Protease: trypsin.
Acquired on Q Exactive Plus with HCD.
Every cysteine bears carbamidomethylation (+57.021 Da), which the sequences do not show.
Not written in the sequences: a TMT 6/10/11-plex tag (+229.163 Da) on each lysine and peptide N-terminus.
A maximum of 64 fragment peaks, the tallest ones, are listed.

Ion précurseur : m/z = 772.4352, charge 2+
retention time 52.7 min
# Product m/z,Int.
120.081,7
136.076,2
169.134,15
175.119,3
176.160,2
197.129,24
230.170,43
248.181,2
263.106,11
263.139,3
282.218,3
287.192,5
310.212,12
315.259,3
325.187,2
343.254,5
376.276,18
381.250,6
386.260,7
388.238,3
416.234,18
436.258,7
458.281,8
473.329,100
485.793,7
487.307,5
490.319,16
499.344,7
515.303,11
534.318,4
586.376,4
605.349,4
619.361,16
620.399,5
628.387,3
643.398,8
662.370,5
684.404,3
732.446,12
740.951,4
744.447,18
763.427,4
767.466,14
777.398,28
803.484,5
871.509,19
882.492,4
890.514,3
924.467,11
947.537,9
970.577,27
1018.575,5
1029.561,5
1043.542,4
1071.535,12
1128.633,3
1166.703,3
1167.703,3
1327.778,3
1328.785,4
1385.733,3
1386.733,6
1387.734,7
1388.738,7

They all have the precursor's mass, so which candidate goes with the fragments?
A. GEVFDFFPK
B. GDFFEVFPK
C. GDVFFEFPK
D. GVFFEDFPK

The answer is A, GEVFDFFPK. Series b and y, matched ions: 14 for A, 6 for B, 6 for C and 7 for D.

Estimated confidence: 99%
Fragment assignments:
376.276: y1+
473.329: y2+
620.399: y3+
767.466: y4+
882.492: y5+
1029.561: y6+
1128.633: y7+
287.192: b1+
416.234: b2+
515.303: b3+
662.370: b4+
777.398: b5+
924.467: b6+
1071.535: b7+
388.238: a2+
487.307: a3+
1043.542: a7+
763.427: p-H2O++
120.081: immonium F
230.170: cleaved tag